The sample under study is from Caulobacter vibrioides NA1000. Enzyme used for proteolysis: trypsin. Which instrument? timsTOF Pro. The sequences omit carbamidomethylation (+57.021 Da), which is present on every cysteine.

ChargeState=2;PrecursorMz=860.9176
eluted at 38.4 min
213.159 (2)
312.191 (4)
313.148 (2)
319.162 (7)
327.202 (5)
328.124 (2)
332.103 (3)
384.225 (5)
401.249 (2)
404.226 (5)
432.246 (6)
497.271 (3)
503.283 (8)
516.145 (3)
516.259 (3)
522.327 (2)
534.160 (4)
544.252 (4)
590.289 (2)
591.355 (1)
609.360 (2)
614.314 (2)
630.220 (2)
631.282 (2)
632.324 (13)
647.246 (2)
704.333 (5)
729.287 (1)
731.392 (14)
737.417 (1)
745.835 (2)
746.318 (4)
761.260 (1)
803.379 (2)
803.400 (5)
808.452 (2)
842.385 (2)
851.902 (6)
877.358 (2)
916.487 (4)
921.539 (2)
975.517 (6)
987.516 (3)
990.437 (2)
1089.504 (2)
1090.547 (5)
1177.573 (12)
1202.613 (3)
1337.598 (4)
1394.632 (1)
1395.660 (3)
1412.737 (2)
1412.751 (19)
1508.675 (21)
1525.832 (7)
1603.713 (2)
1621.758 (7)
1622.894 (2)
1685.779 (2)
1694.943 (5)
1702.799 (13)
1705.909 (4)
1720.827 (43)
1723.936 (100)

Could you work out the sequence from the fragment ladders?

The 2+ precursor ion, m/z 860.9176, has neutral mass 1719.821 Da.

In the y series, reading runs from the C-terminus and begins at water plus a proton (19.018):
y ion 319.162: +300.144 = a gap of unknown composition
y ion 432.246: +113.084 = L/I
y ion 503.283: +71.037 = A
y ion 632.324: +129.041 = E
y ion 731.392: +99.068 = V
y ion 975.517: +244.125 = a gap consistent with F + P, or L/I + M
y ion 1090.547: +115.030 = D
y ion 1177.573: +87.026 = S
y ion 1337.598: +160.025 = C(+57.02)
y ion 1394.632: +57.034 = G
y ion 1508.675: +114.043 = N
y ion 1621.758: +113.083 = L/I
Mass difference, last y ion to MH+: 99.07 = V

The b ions, taken from the N-terminus, build up from a proton (1.007):
b2 213.159: +212.152 = a gap consistent with L/I + V
b3 327.202: +114.043 = N
b4 384.225: +57.023 = G
b5 544.252: +160.027 = C(+57.02)
b6 631.282: +87.030 = S
b7 746.318: +115.036 = D
b9 990.437: +244.119 = a gap consistent with F + P, or L/I + M
b10 1089.504: +99.067 = V

Together the steps give VLNGCSD{244.119}VEAL{300.144}, with each open stretch written as its mass. Mass does not tell L from I, so L stands for either.

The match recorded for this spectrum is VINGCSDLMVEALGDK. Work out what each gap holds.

244.119 = LM (calculated 244.125)
300.144 = GDK (calculated 300.143)
Calculated mass 1719.817 Da; observed 1719.821 Da.

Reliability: firm, 99%
Identified fragments:
213.159  b2
319.162  y3
327.202  b3
332.103  internal-NGC
384.225  b4
432.246  y4
503.283  y5
516.259  a5
544.252  b5
614.314  y6-H2O
631.282  b6
632.324  y6
729.287  b7-NH3
731.392  y7
745.835  y14-H2O^2
746.318  b7
851.902  precursor-H2O^2
975.517  y9
990.437  b9
1089.504  b10
1090.547  y10
1177.573  y11
1337.598  y12
1394.632  y13
1508.675  y14
1621.758  y15
1720.827  precursor